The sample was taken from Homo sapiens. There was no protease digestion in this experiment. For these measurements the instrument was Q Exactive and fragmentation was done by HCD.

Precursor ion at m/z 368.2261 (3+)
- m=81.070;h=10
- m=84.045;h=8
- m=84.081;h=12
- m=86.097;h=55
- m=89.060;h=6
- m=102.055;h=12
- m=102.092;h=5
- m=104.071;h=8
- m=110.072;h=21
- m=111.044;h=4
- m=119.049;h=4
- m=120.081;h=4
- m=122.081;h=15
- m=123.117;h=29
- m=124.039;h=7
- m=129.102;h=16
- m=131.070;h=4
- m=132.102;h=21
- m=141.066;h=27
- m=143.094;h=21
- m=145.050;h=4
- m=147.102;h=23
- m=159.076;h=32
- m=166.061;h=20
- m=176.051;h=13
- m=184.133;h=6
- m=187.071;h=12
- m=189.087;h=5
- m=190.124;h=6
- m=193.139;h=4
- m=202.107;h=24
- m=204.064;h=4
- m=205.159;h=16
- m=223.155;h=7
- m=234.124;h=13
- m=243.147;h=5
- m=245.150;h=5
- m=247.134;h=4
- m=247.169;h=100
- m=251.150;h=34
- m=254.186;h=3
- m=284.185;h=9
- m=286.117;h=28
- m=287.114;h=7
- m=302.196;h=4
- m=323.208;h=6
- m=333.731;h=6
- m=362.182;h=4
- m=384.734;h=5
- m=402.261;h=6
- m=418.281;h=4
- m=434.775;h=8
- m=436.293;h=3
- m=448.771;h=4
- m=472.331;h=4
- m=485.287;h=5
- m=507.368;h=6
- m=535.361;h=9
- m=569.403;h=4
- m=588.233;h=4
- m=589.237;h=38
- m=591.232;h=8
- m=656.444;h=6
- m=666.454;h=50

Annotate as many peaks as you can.
  84.05 Imm-E-H2O
  84.08 Imm-K-NH3
  86.10 Imm-L/I
  102.06 Imm-E
  110.07 Imm-H
  132.10 y1
  159.08 a2
  187.07 b2
  323.21 PPK internal
  333.73 y6++
  402.26 y7++
  436.29 PPKL internal
  535.36 PPKLV internal
  569.40 y5
  666.45 y6

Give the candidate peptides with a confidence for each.
GEIHPPKLVL
Assignment confidence: 0.99

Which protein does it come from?
Zinc finger protein 148 (ZNF148, Q9UQR1), residues 383 to 392.

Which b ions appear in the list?
b2.

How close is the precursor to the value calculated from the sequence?
Calc. m/z 368.2255, error +1.7 ppm.

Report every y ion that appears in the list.
y1, y5, y6 and y7.